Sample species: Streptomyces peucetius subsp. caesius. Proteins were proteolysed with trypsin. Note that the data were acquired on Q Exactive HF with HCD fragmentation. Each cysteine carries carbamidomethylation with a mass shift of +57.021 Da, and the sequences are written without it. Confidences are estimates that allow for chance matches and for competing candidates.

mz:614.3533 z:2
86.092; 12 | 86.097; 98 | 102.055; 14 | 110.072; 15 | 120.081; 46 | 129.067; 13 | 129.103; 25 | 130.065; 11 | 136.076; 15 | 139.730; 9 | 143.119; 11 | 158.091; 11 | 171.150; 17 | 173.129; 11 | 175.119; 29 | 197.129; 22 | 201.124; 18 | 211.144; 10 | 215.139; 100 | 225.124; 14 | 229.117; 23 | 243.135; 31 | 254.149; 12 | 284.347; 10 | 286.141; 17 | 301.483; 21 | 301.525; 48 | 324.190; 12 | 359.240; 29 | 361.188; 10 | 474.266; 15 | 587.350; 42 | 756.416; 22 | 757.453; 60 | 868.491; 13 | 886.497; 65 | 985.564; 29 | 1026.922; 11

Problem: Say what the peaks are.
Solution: y1 = 175.12, y3 = 359.24, y4 = 474.27, y5 = 587.35, y7 = 757.45, y8 = 886.50, y9 = 985.56, b2 = 243.14, y1-17 = 158.09, y8-18 = 868.49, b2-18 = 225.12, b3-18 = 324.19, a1 = 102.06, a2 = 215.14, internal-VE-28 = 201.12, internal-VE = 229.12, internal-VEG = 286.14, Imm-L/I = 86.10

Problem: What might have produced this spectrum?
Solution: EIVEGILDLAR
ID confidence: high, 99%

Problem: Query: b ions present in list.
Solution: b2.